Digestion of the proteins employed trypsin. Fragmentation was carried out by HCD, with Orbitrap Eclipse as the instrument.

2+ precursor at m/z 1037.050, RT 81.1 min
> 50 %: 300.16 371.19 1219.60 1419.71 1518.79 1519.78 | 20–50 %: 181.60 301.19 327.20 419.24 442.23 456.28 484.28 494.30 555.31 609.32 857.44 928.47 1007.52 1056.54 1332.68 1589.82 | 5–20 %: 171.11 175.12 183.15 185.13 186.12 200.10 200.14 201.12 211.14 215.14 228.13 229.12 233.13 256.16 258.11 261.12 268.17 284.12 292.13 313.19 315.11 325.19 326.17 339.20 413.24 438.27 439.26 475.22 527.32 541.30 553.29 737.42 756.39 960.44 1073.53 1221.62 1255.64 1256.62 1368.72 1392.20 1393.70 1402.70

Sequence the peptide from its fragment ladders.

With a charge of 2+, the precursor at m/z 1037.050 amounts to 2072.085 Da as a neutral molecule.

y series | from C-terminus | start H2O + H+ (19.018):
y? 494.30: +475.28 = a stretch of undetermined residues
y? 609.32: +115.02 = D
y? 756.39: +147.07 = F
y? 857.44: +101.05 = T
y? 928.47: +71.03 = A
y? 1056.54: +128.07 = Q
y? 1219.60: +163.06 = Y
y? 1332.68: +113.08 = L/I
y? 1419.71: +87.03 = S
y? 1518.79: +99.08 = V
y? 1589.82: +71.03 = A
Step from the last y ion to MH+: 483.27 = a stretch of undetermined residues

b fragments, read from the N-terminus, starting with one proton (1.007):
b? 256.16: +255.15 = tentatively R + V, order unknown
b? 371.19: +115.03 = D
b? 484.28: +113.09 = L/I
b? 555.31: +71.03 = A

These singly charged ions give only part of the sequence: <gap 255.15>DLAVSLYQATFD<gap 475.28>. I and L are not distinguished.

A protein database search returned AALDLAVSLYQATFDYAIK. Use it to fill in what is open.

Gap 255.15 -> AAL (255.158)
Gap 475.28 -> YAIK (475.279)
Peptide mass: 2072.083 Da (calculated).

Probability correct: 99%
Assignments: 171.11 (AV internal) | 185.13 (AL internal) | 200.10 (QA internal) | 201.12 (SL internal) | 229.12 (LD internal) | 256.16 (b3) | 292.13 (YQ internal) | 300.16 (ALD internal) | 371.19 (b4) | 413.24 (ALDL internal) | 456.28 (a5) | 484.28 (b5) | 494.30 (y4) | 527.32 (a6) | 555.31 (b6) | 609.32 (y5) | 756.39 (y6) | 857.44 (y7) | 928.47 (y8) | 1056.54 (y9) | 1219.60 (y10) | 1332.68 (y11) | 1402.70 (y12-NH3) | 1419.71 (y12) | 1518.79 (y13) | 1519.78 (y13 isotope) | 1589.82 (y14)